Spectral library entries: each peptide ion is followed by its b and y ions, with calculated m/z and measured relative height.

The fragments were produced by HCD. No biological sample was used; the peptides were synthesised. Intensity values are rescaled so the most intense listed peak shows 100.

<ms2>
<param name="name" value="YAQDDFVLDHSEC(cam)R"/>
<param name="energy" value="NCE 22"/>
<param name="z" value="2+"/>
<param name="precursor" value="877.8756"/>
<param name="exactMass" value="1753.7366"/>
<mz>688.283 760.825 803.310 916.394</mz>
<intensity>50.0 100.0 50.0 100.0</intensity>
<annotation>"y5" "y12^2+" "y6" "y7"</annotation>
</ms2>

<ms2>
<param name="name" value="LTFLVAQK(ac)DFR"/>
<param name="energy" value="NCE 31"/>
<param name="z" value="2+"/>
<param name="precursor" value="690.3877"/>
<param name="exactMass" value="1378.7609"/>
<mz>175.119 215.139 322.187 362.207 368.193 403.711 437.214 453.246 475.292 509.788 574.360 583.322 607.320 735.378 806.416 905.484 1018.568 1165.636 1266.684</mz>
<intensity>4.0 9.0 21.0 25.0 1.0 2.0 7.0 3.0 10.0 1.0 3.0 1.0 12.0 25.0 100.0 78.0 29.0 22.0 4.0</intensity>
<annotation>"y1" "b2" "y2" "b3" "y5^2+" "y6^2+" "y3" "y7^2+" "b4" "y8^2+" "b5" "y9^2+" "y4" "y5" "y6" "y7" "y8" "y9" "y10"</annotation>
</ms2>

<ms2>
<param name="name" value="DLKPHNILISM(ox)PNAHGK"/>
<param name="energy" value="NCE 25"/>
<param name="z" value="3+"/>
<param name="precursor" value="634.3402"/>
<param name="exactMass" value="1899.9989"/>
<mz>147.113 204.134 229.118 312.167 341.193 353.188 409.730 429.200 466.272 485.742 522.814 542.284 566.330 591.325 623.326 639.847 770.361 772.904 818.452 836.951 849.443 857.393 931.536 970.477 1044.620 1083.562</mz>
<intensity>6.2 12.5 18.8 12.5 6.2 31.2 68.8 25.0 68.8 12.5 37.5 12.5 12.5 6.2 100.0 25.0 18.8 75.0 12.5 12.5 12.5 75.0 25.0 50.0 12.5 18.8</intensity>
<annotation>"y1" "y2" "b2" "y6^2+" "y3" "b6^2+" "b7^2+" "y8^2+" "b8^2+" "y9^2+" "b9^2+" "y10^2+" "b10^2+" "b5" "y6" "b11^2+" "y7" "y14^2+" "b7" "y15^2+" "b15^2+" "y8" "b8" "y9" "b9" "y10"</annotation>
</ms2>

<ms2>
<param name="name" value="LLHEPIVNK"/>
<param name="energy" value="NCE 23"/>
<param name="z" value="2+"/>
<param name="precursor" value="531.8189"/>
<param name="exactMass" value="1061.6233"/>
<mz>147.113 227.175 261.156 360.224 364.234 418.735 475.277 493.277 570.361 590.330 699.404 703.414 802.482 836.462 916.525</mz>
<intensity>6.0 4.0 7.0 2.0 14.0 100.0 15.0 14.0 20.0 1.0 14.0 4.0 7.0 18.0 3.0</intensity>
<annotation>"y1" "b2" "y2" "y3" "b3" "y7^2+" "y8^2+" "b4" "y5" "b5" "y6" "b6" "b7" "y7" "b8"</annotation>
</ms2>

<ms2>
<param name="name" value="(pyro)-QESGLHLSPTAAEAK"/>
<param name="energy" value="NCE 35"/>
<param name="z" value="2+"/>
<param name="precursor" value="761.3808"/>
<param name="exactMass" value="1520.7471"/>
<mz>147.113 218.150 241.082 328.114 347.193 385.135 418.230 489.267 498.219 512.775 517.251 588.288 590.314 635.278 687.367 748.362 774.399 835.394 887.483 1024.542 1033.495 1104.532 1175.569 1304.612 1375.649</mz>
<intensity>100.0 72.0 4.0 4.0 15.0 20.0 20.0 10.0 4.0 23.0 5.0 4.0 6.0 79.0 28.0 50.0 46.0 66.0 25.0 11.0 13.0 25.0 20.0 20.0 4.0</intensity>
<annotation>"y1" "y2" "b2" "b3" "y3" "b4" "y4" "y5" "b5" "y10^2+" "b10^2+" "b12^2+" "y6" "b6" "y7" "b7" "y8" "b8" "y9" "y10" "b10" "b11" "b12" "b13" "b14"</annotation>
</ms2>

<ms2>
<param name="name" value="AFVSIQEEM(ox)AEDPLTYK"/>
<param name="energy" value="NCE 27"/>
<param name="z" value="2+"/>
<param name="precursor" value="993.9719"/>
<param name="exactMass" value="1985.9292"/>
<mz>147.113 219.113 310.176 318.181 405.213 411.224 621.361 736.388 936.467 1083.503 1212.545 1341.588 1469.646 1669.763</mz>
<intensity>13.6 50.0 18.2 13.6 18.2 18.2 100.0 13.6 13.6 9.1 36.4 50.0 45.5 9.1</intensity>
<annotation>"y1" "b2" "y2" "b3" "b4" "y3" "y5" "y6" "y8" "y9" "y10" "y11" "y12" "y14"</annotation>
</ms2>

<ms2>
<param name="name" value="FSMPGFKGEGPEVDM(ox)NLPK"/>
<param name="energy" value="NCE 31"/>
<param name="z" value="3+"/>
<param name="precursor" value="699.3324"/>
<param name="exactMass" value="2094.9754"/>
<mz>147.113 235.108 244.166 357.250 471.293 529.763 618.328 715.353 733.355 788.887 817.398 832.423 865.925 931.445 961.466 974.961 975.442 1058.519 1115.540 1244.583 1301.604</mz>
<intensity>11.0 44.0 69.0 6.0 4.0 6.0 12.0 9.0 19.0 5.0 12.0 13.0 100.0 10.0 2.0 7.0 11.0 7.0 11.0 2.0 11.0</intensity>
<annotation>"y1" "b2" "y2" "y3" "y4" "y9^2+" "y5" "y13^2+" "y6" "y14^2+" "y15^2+" "y7" "y16^2+" "y17^2+" "y8" "y18^2+" "b18^2+" "y9" "y10" "y11" "y12"</annotation>
</ms2>

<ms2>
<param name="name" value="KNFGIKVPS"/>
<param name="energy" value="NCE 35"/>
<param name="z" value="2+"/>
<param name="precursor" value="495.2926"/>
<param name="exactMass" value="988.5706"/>
<mz>106.050 203.103 243.145 302.171 390.214 394.245 430.266 442.771 560.319 688.414 747.440 787.482</mz>
<intensity>12.0 100.0 3.0 4.0 2.0 3.0 2.0 2.0 11.0 8.0 1.0 16.0</intensity>
<annotation>"y1" "y2" "b2" "y3" "b3" "b7^2+" "y4" "b8^2+" "b5" "b6" "y7" "b7"</annotation>
</ms2>

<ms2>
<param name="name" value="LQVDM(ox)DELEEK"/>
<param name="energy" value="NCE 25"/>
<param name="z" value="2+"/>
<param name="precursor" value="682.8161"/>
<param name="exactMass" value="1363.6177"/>
<mz>147.113 242.150 276.155 341.218 405.198 456.245 512.711 518.282 562.245 603.281 626.274 647.325 718.308 762.352 847.350 909.387 960.434 1024.414 1089.477 1123.482 1218.519 1251.541</mz>
<intensity>4.0 100.0 9.0 14.0 7.0 3.0 2.0 5.0 6.0 1.0 13.0 5.0 1.0 6.0 1.0 8.0 7.0 39.0 2.0 80.0 1.0 1.0</intensity>
<annotation>"y1" "b2" "y2" "b3" "y3" "b4" "y8^2+" "y4" "y9^2+" "b5" "y10^2+" "y5" "b6" "y6" "b7" "y7" "b8" "y8" "b9" "y9" "b10" "y10"</annotation>
</ms2>

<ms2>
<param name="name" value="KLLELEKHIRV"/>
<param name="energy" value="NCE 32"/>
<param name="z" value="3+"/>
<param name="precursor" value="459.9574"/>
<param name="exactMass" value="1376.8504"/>
<mz>118.086 242.186 262.669 274.187 326.716 355.270 387.271 391.238 447.780 484.313 496.300 512.301 524.330 568.843 597.397 625.385 652.425 726.440 781.468 894.552 1023.595 1136.679</mz>
<intensity>6.4 3.8 43.6 18.0 14.1 5.1 42.3 5.1 28.2 6.4 2.6 39.8 100.0 83.3 3.8 61.6 44.9 3.8 38.5 37.2 35.9 3.8</intensity>
<annotation>"y1" "b2" "y4^2+" "y2" "y5^2+" "b3" "y3" "y6^2+" "y7^2+" "b4" "b8^2+" "y8^2+" "y4" "y9^2+" "b5" "y10^2+" "y5" "b6" "y6" "y7" "y8" "y9"</annotation>
</ms2>

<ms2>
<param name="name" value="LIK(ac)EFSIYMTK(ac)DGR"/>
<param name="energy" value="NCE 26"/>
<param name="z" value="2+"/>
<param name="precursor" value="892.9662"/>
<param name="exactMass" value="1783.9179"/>
<mz>175.119 227.175 232.140 347.167 397.281 517.273 526.324 618.321 673.392 749.361 760.424 779.882 836.424 873.508 912.424 1025.508 1036.571 1112.541 1259.609 1388.651 1558.757</mz>
<intensity>1.0 7.0 16.0 12.0 43.0 11.0 23.0 24.0 8.0 31.0 8.0 27.0 4.0 4.0 100.0 33.0 3.0 71.0 71.0 63.0 22.0</intensity>
<annotation>"y1" "b2" "y2" "y3" "b3" "y4" "b4" "y5" "b5" "y6" "b6" "y12^2+" "y13^2+" "b7" "y7" "y8" "b8" "y9" "y10" "y11" "y12"</annotation>
</ms2>